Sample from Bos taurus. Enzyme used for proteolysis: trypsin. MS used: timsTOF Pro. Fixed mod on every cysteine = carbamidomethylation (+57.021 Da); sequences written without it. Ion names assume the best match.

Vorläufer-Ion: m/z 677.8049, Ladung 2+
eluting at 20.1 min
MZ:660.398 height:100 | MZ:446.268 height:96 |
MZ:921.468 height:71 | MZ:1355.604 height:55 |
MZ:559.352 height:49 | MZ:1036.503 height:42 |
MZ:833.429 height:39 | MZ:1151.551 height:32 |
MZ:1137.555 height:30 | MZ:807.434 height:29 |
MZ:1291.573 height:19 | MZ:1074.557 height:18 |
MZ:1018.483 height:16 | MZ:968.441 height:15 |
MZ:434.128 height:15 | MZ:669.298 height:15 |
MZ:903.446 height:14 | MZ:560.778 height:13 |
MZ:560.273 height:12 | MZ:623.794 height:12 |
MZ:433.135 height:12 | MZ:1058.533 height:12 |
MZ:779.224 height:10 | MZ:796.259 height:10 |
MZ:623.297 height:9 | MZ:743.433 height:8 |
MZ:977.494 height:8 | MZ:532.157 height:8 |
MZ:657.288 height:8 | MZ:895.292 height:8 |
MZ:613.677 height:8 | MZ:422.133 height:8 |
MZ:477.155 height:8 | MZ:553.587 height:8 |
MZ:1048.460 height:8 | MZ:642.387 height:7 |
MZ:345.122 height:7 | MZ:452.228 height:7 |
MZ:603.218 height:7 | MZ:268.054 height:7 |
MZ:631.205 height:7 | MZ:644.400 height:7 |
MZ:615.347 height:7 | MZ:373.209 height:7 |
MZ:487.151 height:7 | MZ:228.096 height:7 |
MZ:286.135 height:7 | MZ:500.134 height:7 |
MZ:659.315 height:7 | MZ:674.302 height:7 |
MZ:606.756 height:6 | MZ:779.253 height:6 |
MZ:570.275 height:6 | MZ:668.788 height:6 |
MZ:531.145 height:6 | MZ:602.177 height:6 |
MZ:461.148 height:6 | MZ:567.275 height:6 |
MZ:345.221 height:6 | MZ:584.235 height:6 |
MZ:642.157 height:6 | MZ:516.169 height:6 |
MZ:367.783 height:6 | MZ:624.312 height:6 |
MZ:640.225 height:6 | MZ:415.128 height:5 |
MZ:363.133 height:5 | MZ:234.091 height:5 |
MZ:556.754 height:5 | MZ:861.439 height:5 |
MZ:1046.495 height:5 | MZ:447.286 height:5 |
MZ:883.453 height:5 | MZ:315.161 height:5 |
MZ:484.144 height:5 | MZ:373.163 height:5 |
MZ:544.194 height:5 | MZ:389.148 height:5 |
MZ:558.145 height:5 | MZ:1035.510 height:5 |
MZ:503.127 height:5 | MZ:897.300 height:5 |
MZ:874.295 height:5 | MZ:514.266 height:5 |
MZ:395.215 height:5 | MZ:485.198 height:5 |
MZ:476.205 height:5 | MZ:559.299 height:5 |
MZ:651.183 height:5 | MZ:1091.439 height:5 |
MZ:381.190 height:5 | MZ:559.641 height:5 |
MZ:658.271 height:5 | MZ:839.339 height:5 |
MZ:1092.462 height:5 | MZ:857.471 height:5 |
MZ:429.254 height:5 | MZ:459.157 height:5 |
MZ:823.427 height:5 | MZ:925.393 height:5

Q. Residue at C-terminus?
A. Arginine (R)

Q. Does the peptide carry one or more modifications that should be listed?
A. Yes. Modification list: oxidation on M6.

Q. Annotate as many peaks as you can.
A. y3 at 345.221; y4 at 446.268; y5 at 559.352; y6 at 660.398; y7 at 807.434; y8 at 921.468; y9 at 1036.503; y10 at 1137.555; b4 at 434.128; b7 at 796.259; y6-18 at 642.387; y7-64 at 743.433; y7-18^2+ at 395.215; y9-18 at 1018.483; y10-18^2+ at 560.273; b5-17 at 531.145; b6-64 at 631.205; b7-17 at 779.224; b10-18 at 1091.439; p-18^2+ at 668.788; p-17^2+ at 669.298; internal NM(+15.99)T-18 at 345.122; internal NM(+15.99)T at 363.133; y10-18^2+ 13C at 560.778

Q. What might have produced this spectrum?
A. GCTDNM(+15.99)TLTVAR 99%

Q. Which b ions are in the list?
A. b4 and b7.